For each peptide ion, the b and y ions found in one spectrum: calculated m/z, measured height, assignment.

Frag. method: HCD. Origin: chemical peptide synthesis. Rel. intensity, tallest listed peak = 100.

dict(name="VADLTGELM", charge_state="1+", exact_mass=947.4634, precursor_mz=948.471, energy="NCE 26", mz=np.array([171.113, 263.142, 286.140, 392.185, 399.224, 449.206, 500.271, 550.254, 557.293, 663.338, 686.336, 778.365, 799.420]), ab=np.array([2, 7, 21, 1, 16, 2, 37, 23, 14, 8, 100, 4, 58]), annotation=["b2", "y2", "b3", "y3", "b4", "y4", "b5", "y5", "b6", "y6", "b7", "y7", "b8"])

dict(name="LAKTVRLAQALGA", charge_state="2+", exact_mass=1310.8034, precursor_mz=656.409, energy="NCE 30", mz=np.array([147.076, 185.128, 260.160, 313.223, 331.198, 414.271, 459.256, 491.314, 513.340, 526.832, 564.348, 583.374, 599.867, 611.885, 669.441, 782.525, 799.478, 853.562, 898.547, 981.620, 999.595, 1052.657, 1127.690, 1165.742]), ab=np.array([13, 18, 11, 5, 5, 5, 4, 33, 7, 100, 16, 46, 5, 15, 7, 4, 6, 15, 8, 19, 21, 26, 7, 6]), annotation=["y2", "b2", "y3", "b3", "y4", "b4", "y5", "b9++", "b5", "b10++", "y11++", "b11++", "y12++", "b12++", "b6", "b7", "y8", "b8", "y9", "b9", "y10", "b10", "y11", "b11"])

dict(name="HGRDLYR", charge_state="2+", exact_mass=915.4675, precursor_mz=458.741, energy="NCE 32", mz=np.array([175.119, 195.088, 338.182, 351.189, 390.212, 451.266, 466.216, 566.293, 579.300, 742.363]), ab=np.array([100, 10, 5, 5, 13, 58, 49, 21, 10, 33]), annotation=["y1", "b2", "y2", "b3", "y6++", "y3", "b4", "y4", "b5", "b6"])

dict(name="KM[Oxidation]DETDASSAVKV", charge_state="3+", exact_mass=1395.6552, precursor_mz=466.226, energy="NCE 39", mz=np.array([118.086, 246.181, 252.163, 276.138, 311.131, 345.250, 391.165, 416.287, 503.319, 520.207, 590.351, 621.255, 661.388, 736.282, 776.415, 807.319]), ab=np.array([12, 100, 4, 11, 4, 25, 14, 21, 29, 20, 20, 9, 4, 41, 2, 5]), annotation=["y1", "y2", "y5++", "b2", "b5++", "y3", "b3", "y4", "y5", "b4", "y6", "b5", "y7", "b6", "y8", "b7"])

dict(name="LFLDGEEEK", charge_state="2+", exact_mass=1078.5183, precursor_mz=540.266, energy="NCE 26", mz=np.array([147.113, 261.160, 276.155, 374.244, 405.198, 410.190, 483.724, 489.271, 591.262, 706.289, 819.373, 966.441]), ab=np.array([1, 44, 3, 3, 2, 4, 4, 2, 12, 35, 100, 19]), annotation=["y1", "b2", "y2", "b3", "y3", "y7++", "y8++", "b4", "y5", "y6", "y7", "y8"])

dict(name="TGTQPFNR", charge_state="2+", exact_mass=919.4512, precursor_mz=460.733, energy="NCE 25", mz=np.array([159.076, 175.119, 260.124, 267.145, 289.162, 331.174, 381.698, 388.183, 436.230, 533.283, 661.342, 762.389, 819.411]), ab=np.array([7, 2, 6, 3, 3, 1, 4, 6, 2, 100, 13, 6, 3]), annotation=["b2", "y1", "b3", "y4++", "y2", "y5++", "y6++", "b4", "y3", "y4", "y5", "y6", "y7"])

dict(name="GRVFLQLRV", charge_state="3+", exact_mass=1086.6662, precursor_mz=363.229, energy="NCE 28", mz=np.array([118.086, 214.130, 258.169, 274.187, 287.179, 313.198, 387.271, 460.267, 515.330, 573.351, 628.414, 701.409]), ab=np.array([2, 17, 1, 14, 2, 24, 59, 100, 67, 26, 9, 3]), annotation=["y1", "b2", "y4++", "y2", "b5++", "b3", "y3", "b4", "y4", "b5", "y5", "b6"])